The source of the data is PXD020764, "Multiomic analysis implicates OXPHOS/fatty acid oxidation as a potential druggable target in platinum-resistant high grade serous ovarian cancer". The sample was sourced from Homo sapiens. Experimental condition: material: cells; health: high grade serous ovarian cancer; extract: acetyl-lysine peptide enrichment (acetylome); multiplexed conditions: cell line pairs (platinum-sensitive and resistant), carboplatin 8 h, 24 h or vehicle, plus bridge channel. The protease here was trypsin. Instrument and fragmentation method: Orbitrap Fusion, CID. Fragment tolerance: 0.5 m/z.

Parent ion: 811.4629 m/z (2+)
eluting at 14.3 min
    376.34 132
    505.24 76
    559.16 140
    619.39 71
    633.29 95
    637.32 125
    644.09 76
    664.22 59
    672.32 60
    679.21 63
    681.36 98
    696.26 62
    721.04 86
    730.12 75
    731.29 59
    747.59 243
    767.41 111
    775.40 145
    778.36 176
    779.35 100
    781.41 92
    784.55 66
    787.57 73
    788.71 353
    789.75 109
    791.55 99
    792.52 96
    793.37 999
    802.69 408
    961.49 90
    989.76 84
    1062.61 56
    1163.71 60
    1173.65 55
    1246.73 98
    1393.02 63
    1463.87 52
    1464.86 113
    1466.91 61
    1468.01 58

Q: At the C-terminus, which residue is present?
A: The residue is lysine (K).

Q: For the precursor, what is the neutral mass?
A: Using (m/z − 1.00728) × 2, the mass is 1620.911 Da.

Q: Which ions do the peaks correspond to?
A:
| m/z | ion |
|---|---|
| 376.34 | y1 +K[TMT6plex] |
| 505.24 | y2 +E |
| 633.29 | y3 +Q |
| 961.49 | y6 +SAK[Acetyl] |
| 1062.61 | y7 +T |
| 1163.71 | y8 +T |
| 989.76 | b7 |
| 1246.73 | b9 +QE |
| 637.32 | y9-H2O++ |
| 802.69 | p-H2O++ |

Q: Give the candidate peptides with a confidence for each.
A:
- [TMT6plex]-TQTTSAK[Acetyl]QEK[TMT6plex], 0.99